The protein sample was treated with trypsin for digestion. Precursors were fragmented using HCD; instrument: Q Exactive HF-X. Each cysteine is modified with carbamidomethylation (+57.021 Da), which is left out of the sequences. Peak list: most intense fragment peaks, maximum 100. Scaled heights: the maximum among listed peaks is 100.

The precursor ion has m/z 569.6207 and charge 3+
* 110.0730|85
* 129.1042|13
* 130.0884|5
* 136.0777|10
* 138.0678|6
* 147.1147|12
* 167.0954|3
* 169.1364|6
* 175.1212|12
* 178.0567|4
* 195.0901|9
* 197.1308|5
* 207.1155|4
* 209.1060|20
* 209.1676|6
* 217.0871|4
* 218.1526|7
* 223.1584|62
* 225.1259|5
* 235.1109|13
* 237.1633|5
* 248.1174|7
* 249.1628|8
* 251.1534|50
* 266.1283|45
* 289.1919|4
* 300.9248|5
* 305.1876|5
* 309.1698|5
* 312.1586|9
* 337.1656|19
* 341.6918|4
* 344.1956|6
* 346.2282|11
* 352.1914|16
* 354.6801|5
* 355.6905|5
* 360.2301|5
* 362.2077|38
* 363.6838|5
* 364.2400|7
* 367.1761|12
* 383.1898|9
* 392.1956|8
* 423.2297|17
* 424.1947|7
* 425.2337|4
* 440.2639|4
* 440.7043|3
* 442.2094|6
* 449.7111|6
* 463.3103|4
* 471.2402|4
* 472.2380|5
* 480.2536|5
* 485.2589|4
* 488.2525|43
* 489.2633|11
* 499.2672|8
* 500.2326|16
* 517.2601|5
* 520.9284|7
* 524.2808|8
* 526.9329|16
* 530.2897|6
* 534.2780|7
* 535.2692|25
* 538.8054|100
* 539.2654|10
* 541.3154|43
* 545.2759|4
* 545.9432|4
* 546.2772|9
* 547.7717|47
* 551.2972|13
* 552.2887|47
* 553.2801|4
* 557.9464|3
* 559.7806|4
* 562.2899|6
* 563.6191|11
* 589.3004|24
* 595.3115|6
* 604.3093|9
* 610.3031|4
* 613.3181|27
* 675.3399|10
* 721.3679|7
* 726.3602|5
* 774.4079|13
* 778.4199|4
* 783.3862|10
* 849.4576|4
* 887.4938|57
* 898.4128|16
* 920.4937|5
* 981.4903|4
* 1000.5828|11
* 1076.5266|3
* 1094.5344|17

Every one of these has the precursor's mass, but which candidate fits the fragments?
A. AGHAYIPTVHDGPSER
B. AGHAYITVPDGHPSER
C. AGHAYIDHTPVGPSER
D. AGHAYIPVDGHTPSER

Result: D, AGHAYIPVDGHTPSER.

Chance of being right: 99%
Peaks accounted for: 175.1212 (y1), 488.2525 (y4), 589.3004 (y5), 726.3602 (y6), 363.6838 (y6^2+), 783.3862 (y7), 392.1956 (y7^2+), 898.4128 (y8), 449.7111 (y8^2+), 1094.5344 (y10), 547.7717 (y10^2+), 604.3093 (y11^2+), 721.3679 (y13^2+), 526.9329 (y14^3+), 545.9432 (y15^3+), 266.1283 (b3), 337.1656 (b4), 500.2326 (b5), 613.3181 (b6), 355.6905 (b7^2+), 981.4903 (b10), 559.7806 (b11^2+), 610.3031 (b12^2+), 354.6801 (y6-H2O^2+), 383.1898 (y7-H2O^2+), 440.7043 (y8-H2O^2+), 1076.5266 (y10-H2O), 539.2654 (y10-NH3^2+), 595.3115 (y11-H2O^2+), 248.1174 (b3-H2O), 309.1698 (a4), 472.2380 (a5), 563.6191 (precursor-H2O^3+), 312.1586 (PVD internal), 485.2589 (HAYI internal), 110.0730 (Imm-H), 136.0777 (Imm-Y)